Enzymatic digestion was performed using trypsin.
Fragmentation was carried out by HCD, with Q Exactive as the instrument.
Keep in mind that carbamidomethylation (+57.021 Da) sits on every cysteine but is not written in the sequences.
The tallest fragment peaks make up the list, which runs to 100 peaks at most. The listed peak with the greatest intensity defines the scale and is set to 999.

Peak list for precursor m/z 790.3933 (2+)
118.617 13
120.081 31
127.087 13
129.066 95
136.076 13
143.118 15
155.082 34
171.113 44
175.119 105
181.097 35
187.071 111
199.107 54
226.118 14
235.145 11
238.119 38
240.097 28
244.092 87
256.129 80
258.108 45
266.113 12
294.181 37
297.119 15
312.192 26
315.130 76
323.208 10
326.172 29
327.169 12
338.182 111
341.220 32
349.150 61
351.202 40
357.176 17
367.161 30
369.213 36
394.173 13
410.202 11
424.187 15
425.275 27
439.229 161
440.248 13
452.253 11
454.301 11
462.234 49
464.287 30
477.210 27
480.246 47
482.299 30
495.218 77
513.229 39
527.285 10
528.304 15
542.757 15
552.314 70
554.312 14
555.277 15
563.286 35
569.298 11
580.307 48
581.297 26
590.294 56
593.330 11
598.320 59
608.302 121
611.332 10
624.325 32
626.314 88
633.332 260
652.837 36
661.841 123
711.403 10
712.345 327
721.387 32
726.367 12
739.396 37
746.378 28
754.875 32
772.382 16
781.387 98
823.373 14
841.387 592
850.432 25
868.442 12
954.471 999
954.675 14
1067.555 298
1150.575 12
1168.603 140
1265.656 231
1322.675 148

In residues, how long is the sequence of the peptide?
Number of residues: 14.

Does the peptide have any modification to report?
Modifications to report: none.

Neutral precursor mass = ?
1578.772 Da = 2 × (m/z − 1.00728).

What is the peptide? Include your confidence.
AGEGPTLLECLTYR, 0.99

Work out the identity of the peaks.
127.09 int(GP-CO), 129.07 b2, 136.08 imm. Y, 155.08 int(GP), 171.11 int(PT-CO), 175.12 y1, 181.10 int(PT-H2O), 187.07 int(GE), 199.11 int(PT), 238.12 int(GPT-H2O), 240.10 b3-H2O, 244.09 int(GEG), 256.13 int(GPT), 258.11 b3, 294.18 int(PTL-H2O), 297.12 b4-H2O, 312.19 int(PTL), 315.13 b4, 338.18 y2, 369.21 int(GPTL), 394.17 b5-H2O, 425.28 int(PTLL), 439.23 y3, 495.22 b6-H2O, 513.23 b6, 552.31 y4, 598.32 a7, 608.30 b7-H2O, 624.33 y10-H2O(2+), 626.31 b7, 633.33 y10(2+), 652.84 y11-H2O(2+), 661.84 y11(2+), 711.40 a8, 712.35 y5, 721.39 b8-H2O, 726.37 y12(2+), 739.40 b8, 754.88 y13(2+), 781.39 prec-H2O(2+), 823.37 y6-H2O, 841.39 y6, 850.43 b9-H2O, 868.44 b9, 954.47 y7, 1067.56 y8, 1168.60 y9, 1265.66 y10, 1322.68 y11

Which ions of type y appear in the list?
y1, y2, y3, y4, y5, y6, y7, y8, y9, y10, y11, y12 and y13.